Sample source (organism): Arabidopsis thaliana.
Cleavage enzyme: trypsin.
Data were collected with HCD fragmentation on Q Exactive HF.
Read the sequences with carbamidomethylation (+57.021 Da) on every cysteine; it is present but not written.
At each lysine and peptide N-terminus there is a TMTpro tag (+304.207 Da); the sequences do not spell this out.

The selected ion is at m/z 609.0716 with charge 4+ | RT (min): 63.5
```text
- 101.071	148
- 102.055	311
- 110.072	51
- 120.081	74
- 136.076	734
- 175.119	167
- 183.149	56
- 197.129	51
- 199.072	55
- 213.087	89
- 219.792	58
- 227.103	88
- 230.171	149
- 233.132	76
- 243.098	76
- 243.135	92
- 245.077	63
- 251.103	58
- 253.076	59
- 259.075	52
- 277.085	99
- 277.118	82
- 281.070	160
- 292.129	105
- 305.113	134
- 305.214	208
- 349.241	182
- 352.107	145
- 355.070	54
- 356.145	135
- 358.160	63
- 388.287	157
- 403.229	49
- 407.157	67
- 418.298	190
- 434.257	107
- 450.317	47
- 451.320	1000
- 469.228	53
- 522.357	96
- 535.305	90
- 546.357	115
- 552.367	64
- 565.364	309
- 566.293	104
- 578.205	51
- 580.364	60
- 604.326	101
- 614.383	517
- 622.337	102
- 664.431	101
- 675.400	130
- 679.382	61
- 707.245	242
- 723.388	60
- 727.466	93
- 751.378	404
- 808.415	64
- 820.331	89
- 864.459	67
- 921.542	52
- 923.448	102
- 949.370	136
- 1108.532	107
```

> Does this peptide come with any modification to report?
No modification to report.

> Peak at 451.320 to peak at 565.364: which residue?
The interval measures 114.044 and matches asparagine (N), residue mass 114.043.

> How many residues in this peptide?
It contains 15 residues.

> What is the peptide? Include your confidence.
ETSELEDYQIEQVNK, probability 0.99

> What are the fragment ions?
y1 451.320; y2 565.364; y3 664.431; b1 434.257; b2 535.305; b3 622.337; b4 751.378; b5 864.459; b7 1108.532; b3-H2O 604.326; a4 723.388; internal LED 358.160; internal DYQ 407.157; imm. Q 101.071; imm. E 102.055; imm. Y 136.076; tag ion 305.214
Probably mixed in: LQETQDELYLDR, 3+, precursor 609.65. Ions: y1 175.119; y3 403.229; b2 546.357; y4 566.293; b3 675.400; y5 679.382; y6 808.415; y7 923.448